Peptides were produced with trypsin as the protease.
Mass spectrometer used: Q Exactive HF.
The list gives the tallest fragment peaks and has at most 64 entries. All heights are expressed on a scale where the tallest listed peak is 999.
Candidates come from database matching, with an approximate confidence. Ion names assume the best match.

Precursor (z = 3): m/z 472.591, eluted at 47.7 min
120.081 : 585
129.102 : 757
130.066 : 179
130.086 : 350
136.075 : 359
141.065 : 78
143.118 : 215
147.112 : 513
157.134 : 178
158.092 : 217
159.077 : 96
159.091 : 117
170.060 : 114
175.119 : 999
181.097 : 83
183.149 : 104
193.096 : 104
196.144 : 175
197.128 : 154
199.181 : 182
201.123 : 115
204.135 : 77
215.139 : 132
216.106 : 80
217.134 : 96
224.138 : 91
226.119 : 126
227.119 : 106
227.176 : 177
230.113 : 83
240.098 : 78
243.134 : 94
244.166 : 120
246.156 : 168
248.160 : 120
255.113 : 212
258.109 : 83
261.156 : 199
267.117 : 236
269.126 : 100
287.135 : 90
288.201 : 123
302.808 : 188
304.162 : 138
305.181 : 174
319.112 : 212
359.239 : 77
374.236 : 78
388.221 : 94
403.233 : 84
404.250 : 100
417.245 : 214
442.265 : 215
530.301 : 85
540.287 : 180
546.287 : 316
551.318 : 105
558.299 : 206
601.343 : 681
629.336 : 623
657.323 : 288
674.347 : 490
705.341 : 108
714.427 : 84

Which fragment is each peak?
175.119 y1 +R | 304.162 y2 +E | 417.245 y3 +L | 546.287 y4 +E | 674.347 y5 +Q | 558.299 b6 | 629.336 b7 +A | 158.092 y1-NH3 | 287.135 y2-NH3 | 657.323 y5-NH3 | 540.287 b6-H2O | 530.301 a6 | 601.343 a7

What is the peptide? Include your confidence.
GRGSLSAIQELER, probability 0.99

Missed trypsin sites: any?
1 missed: after R2.

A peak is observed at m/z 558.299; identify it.
The peak at m/z 558.299 comes from b6, that is, the first 6 residues (GRGSLS), charge 1+.